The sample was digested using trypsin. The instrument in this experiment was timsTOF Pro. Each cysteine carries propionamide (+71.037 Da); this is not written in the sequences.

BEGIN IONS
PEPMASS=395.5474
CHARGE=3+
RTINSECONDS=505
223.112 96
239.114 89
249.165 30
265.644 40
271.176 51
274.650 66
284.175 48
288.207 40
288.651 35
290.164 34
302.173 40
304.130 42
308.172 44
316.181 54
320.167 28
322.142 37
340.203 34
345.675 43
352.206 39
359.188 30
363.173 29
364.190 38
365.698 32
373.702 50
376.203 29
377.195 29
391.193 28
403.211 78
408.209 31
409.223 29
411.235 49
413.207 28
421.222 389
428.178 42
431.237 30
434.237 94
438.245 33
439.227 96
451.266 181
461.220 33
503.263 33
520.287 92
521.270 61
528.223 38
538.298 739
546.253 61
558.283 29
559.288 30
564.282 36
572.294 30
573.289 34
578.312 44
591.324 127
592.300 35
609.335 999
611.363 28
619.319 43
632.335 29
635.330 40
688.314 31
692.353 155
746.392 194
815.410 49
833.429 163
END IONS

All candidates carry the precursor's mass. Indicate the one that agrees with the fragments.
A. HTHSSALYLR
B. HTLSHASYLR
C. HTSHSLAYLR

B.

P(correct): 0.99
Fragment matches: y5 (609.335) | y4 (538.298) | b4-18 (421.222) | y6 (746.392) | y3 (451.266) | y7 (833.429) | y5-18 (591.324) | b4 (439.227) | y3-17 (434.237) | y4-18 (520.287) | b2 (239.114) | y4-17 (521.270) | y2-17 (271.176) | y6^2+ (373.702) | y7-18 (815.410) | a4 (411.235) | internal ASY-18 (304.130) | internal TLS (302.173) | y2 (288.207) | internal SYL (364.190) | internal ASY (322.142) | y5-17 (592.300) | b5^2+ (288.651) | y7-18^2+ (408.209) | b5-18 (558.283) | internal LSHA (409.223)